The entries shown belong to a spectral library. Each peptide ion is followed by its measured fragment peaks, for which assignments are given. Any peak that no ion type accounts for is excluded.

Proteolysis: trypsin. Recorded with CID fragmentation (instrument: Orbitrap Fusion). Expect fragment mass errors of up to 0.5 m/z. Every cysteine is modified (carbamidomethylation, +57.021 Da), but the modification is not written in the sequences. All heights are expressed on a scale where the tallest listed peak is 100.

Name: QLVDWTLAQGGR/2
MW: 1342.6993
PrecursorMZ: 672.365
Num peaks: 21
289.14 5 y3
341.20 5 b3
417.24 15 y4
439.31 4 b4-NH3
488.31 19 y5
489.31 3 y5+i
601.35 18 y6
602.41 3 y6+i
625.26 8 b5-NH3
626.43 4 b5-NH3+i
642.24 8 b5
663.58 100 parent-H2O(2+)
702.49 23 y7
703.56 7 y7+i
856.50 3 b7
870.47 5 y8-H2O
888.53 11 y8
910.44 3 b8-NH3
1003.49 11 y9
1004.46 6 y9+i
1102.54 8 y10
Est. probability: 0.99

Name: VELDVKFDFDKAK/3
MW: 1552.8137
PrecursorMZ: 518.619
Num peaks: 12
201.08 13 a2 or y2-NH3
229.15 18 b2
429.21 2 a4
435.89 3 y7(2+)
457.24 3 b4
540.43 3 y9-H2O(2+)
549.43 20 y9(2+)
606.98 18 y10(2+)
654.49 15 y11-H2O(2+)
663.40 100 y11(2+)
728.11 30 y12(2+)
870.45 2 y7
Est. probability: 0.99